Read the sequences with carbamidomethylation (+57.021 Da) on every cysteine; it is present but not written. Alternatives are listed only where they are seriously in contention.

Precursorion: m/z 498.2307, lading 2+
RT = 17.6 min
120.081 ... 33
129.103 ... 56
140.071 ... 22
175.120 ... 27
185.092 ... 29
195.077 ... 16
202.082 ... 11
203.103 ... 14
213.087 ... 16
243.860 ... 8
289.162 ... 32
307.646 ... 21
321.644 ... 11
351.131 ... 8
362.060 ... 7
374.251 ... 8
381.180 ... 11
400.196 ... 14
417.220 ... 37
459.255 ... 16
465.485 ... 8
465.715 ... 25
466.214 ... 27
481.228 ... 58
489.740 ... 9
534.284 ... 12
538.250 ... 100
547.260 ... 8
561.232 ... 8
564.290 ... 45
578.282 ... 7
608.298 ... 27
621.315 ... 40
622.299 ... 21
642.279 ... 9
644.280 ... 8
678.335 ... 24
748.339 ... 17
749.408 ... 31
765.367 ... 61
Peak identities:
- 765.37: y6+
- 564.29: y4+
- 417.22: y3+
- 120.08: Imm-F
- 289.16: y2+
- 175.12: y1+
- 678.34: y5+
- 748.34: y6-NH3+
- 213.09: b2-H2O+
- 203.10: a2+
- 400.20: y3-NH3+
- 547.26: y4-NH3+
- 561.23: b5-H2O+
Putative peptide: ETSNFQNR
Certainty: 99%
Mods: none
Mass error: +0.0 ppm
Cleavages seen: 6 of 7
Protein match: Proteasome activator complex subunit 3 isoform X1 (LOC113498463, A0A7E5W0X8)
Protein positions: 45-52
Measured neutral mass: 994.447 Da
Cleavage: one end was not made by the enzyme
Residues the ladder does not order: E1-T2

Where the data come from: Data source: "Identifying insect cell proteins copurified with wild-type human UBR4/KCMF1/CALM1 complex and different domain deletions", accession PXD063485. Organism(s): Trichoplusia ni. Recorded for this sample: strain: High Five cells; material: purified recombinant human UBR4/KCMF1/CALM1 complex with copurified insect proteins; extract: HisTrap affinity and size-exclusion purification. Protease used: Asp-N. Run on Orbitrap Exploris 480, fragmented with HCD.